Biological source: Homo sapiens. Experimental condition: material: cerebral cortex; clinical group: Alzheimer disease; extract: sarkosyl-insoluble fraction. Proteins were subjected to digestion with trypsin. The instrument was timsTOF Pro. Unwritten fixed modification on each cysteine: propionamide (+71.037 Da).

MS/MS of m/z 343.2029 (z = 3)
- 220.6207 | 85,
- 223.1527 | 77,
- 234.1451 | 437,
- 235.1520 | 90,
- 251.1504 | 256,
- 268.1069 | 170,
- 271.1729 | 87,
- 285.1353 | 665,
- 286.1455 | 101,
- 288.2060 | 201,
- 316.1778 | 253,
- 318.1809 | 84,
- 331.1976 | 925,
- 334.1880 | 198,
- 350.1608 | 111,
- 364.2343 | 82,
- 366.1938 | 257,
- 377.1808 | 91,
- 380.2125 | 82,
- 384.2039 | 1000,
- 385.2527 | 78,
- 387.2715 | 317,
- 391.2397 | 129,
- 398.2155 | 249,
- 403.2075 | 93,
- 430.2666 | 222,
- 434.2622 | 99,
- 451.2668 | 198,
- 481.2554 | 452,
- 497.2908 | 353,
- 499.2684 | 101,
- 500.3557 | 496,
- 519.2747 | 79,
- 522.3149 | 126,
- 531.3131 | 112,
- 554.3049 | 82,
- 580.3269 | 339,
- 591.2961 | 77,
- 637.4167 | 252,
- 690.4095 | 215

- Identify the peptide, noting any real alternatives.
  1) VFHLTVPSK (99%)

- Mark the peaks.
  234.1451 = y(2); 251.1504 = internal HL; 285.1353 = internal FH; 331.1976 = y(3); 366.1938 = b(3)-H2O; 384.2039 = b(3); 430.2666 = y(4); 451.2668 = internal HLTV; 497.2908 = b(4); 499.2684 = internal FHLT; 531.3131 = y(5); 580.3269 = b(5)-H2O

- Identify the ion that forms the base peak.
  m/z: 384.2039 | Ion: b(3) | Description: the first 3 residues (VFH), charge 1+

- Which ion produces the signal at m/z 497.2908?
  m/z 497.2908 is identified as b(4), representing the first 4 residues (VFHL), charge 1+.

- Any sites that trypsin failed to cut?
  None present.